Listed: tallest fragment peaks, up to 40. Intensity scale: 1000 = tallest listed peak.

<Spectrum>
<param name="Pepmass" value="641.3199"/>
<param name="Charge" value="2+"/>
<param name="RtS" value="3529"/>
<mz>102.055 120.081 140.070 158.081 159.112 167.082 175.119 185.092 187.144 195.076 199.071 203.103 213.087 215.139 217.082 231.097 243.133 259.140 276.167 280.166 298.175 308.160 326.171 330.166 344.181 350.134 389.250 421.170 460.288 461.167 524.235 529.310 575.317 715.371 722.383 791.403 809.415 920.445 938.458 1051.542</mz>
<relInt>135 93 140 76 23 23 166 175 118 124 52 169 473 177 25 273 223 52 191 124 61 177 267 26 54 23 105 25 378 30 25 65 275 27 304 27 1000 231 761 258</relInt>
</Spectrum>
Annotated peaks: y(1) +R (175.119), y(2) +T (276.167), y(3) +I (389.250), y(4) +A (460.288), y(5) +D (575.317), y(6) +F (722.383), y(7) +S (809.415), y(8) +E (938.458), y(9) +I (1051.542), b(2) +ET (231.097), b(3) +I (344.181), y(2)-NH3 (259.140), y(7)-H2O (791.403), y(8)-H2O (920.445), b(2)-H2O (213.087), b(3)-H2O (326.171), a(1) (102.055), a(2) (203.103), internal TI-CO (187.144), internal ES-H2O (199.071), internal TI (215.139), internal ES (217.082), internal IE (243.133), internal IES (330.166), internal SFD (350.134), internal SFDA (421.170), Imm-F (120.081)
Potential peptides:
#1 ETIESFDAITR (confidence 99%)
Modifications: none; Elemental formula: C55H88N14O21; Calculated monoisotopic mass: 1280.6248 Da; Mass error: +0.3 ppm; Matched intensity: 85%; Protein match: F0F1 ATP synthase subunit beta (atpD, A0ACD4B2A3); Location: 442-452; Precursor neutral mass: 1280.625 Da; Residues the ladder does not order: E1-T2

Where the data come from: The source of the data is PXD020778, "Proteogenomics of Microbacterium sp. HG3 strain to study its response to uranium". Sample organism: Microbacterium sp. Sample conditions: strain: HG3. The digestion used trypsin. Recorded on Q Exactive HF.